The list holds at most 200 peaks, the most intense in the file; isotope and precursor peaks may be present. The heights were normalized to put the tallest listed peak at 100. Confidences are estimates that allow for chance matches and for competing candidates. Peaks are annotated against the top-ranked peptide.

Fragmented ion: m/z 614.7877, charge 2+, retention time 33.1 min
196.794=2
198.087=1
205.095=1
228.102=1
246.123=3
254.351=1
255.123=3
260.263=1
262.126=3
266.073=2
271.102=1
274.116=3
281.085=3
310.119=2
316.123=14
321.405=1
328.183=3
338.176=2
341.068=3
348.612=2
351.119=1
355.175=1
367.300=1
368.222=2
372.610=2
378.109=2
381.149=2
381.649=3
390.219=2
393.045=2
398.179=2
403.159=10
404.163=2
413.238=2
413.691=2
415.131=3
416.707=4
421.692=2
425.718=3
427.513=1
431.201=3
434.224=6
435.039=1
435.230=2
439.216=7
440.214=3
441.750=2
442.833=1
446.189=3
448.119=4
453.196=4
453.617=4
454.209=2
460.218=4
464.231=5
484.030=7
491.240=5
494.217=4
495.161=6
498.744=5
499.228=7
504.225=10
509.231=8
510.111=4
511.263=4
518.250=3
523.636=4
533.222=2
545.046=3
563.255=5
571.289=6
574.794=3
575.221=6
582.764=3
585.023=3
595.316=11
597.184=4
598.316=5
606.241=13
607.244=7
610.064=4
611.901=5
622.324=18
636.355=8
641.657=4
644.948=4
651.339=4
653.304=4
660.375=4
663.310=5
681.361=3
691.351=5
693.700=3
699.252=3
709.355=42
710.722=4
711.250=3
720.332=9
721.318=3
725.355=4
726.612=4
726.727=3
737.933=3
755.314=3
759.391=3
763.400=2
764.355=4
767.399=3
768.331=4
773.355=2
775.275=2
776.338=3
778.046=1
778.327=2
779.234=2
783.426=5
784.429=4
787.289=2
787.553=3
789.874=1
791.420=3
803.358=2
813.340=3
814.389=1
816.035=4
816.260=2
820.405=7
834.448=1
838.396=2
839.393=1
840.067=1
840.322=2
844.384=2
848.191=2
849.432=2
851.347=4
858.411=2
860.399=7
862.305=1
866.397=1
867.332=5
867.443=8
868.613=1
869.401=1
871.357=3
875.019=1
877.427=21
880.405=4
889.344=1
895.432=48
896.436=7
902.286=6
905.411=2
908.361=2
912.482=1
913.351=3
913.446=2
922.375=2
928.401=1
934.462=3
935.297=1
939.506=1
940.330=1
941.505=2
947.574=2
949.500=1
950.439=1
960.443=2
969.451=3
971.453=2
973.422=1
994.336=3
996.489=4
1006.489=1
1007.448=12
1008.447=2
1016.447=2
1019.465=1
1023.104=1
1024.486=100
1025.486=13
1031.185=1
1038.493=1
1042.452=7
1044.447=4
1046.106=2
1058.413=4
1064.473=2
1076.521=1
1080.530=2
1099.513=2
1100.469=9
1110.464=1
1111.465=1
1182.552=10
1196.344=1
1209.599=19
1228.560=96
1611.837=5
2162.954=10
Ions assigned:
* 205.095 = y1
* 720.332 = y5
* 1100.469 = y8
* 255.123 = b4²⁺
* 622.324 = b5
* 709.355 = b6
* 895.432 = b7
* 316.123 = y2-H2O
* 691.351 = b6-H2O
* 877.427 = b7-H2O
* 439.216 = b7-H2O²⁺
* 1007.448 = b8-NH3
* 504.225 = b8-NH3²⁺
* 681.361 = a6
* 867.443 = a7
* 1228.560 = precursor
* 338.176 = int HLS
* 381.149 = int QDH
* 403.159 = int SWE
* 404.163 = int SWE M+1
* 896.436 = b7 M+1
* 1008.447 = b8-NH3 M+1
Hits:
#1 KQDHLSWEW, probability 0.99
Modifications: none | Formula: C57H77N15O16 | Calculated monoisotopic mass: 1227.5673 Da | Precursor mass error: -5.2 ppm | Bond coverage: 6 of 8 | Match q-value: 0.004 | Stretches of unproven order: Q2-H4

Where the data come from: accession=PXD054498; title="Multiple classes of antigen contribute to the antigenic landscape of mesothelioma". The sample was obtained from Homo sapiens. Recorded for this sample: material: pleural effusion cells; clinical group: epithelioid malignant pleural mesothelioma; extract: HLA class I peptides (W6/32 immunoprecipitation). Take into account that no protease digestion was applied to these peptides. Measured on Bruker Daltonics timsTOF series.